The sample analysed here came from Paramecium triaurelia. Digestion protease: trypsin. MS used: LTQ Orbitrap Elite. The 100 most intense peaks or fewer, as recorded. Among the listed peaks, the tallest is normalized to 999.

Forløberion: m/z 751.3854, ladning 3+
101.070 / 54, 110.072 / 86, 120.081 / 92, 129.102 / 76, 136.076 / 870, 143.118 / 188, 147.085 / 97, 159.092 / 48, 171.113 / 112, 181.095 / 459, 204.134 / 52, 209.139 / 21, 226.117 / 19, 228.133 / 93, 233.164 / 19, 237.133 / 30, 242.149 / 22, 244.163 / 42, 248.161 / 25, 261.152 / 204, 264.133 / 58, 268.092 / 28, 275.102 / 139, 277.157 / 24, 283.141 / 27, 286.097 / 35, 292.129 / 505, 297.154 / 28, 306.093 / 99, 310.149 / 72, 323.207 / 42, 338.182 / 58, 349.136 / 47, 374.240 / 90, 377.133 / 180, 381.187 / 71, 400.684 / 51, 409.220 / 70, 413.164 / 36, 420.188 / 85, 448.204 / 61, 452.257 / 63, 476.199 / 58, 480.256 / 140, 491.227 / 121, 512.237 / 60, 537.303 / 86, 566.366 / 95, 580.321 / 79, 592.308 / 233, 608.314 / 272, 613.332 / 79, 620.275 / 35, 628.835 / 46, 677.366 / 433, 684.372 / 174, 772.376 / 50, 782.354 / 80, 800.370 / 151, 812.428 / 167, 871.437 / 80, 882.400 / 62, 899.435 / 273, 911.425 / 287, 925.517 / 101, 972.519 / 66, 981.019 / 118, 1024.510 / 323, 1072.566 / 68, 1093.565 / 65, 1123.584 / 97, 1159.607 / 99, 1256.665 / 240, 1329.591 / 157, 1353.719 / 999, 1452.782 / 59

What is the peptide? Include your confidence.
YQQAATHVPPSFLQFYLGGK
Match confidence: secure

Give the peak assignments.
204.134 is y2 +GK, 261.152 is y3 +G, 374.240 is y4 +L, 537.303 is y5 +Y, 684.372 is y6 +F, 812.428 is y7 +Q, 925.517 is y8 +L, 1072.566 is y9 +F, 1159.607 is y10 +S, 580.321 is y10 2+, 1256.665 is y11 +P, 628.835 is y11 2+, 1353.719 is y12 +P, 677.366 is y12 2+, 1452.782 is y13 +V, 981.019 is y18 2+, 292.129 is b2 +YQ, 420.188 is b3 +Q, 491.227 is b4 +A, 800.370 is b7 +ATH, 400.684 is b7 2+, 899.435 is b8 +V, 129.102 is y1-H2O, 972.519 is y18-NH3 2+, 275.102 is b2-NH3, 782.354 is b7-H2O, 882.400 is b8-NH3, 264.133 is a2, 772.376 is a7, 871.437 is a8, 143.118 is internal LG-CO, 171.113 is internal LG, 209.139 is internal HV-CO, 228.133 is internal LGG, 237.133 is internal HV, 242.149 is internal LQ, 277.157 is internal YL, 310.149 is internal ATH, 338.182 is internal THV, 381.187 is internal AATH, 409.220 is internal ATHV, 101.070 is immonium Q, 110.072 is immonium H, 120.081 is immonium F, 136.076 is immonium Y

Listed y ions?
y2, y3, y4, y5, y6, y7, y8, y9, y10, y11, y12, y13 and y18.

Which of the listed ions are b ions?
b2, b3, b4, b7 and b8.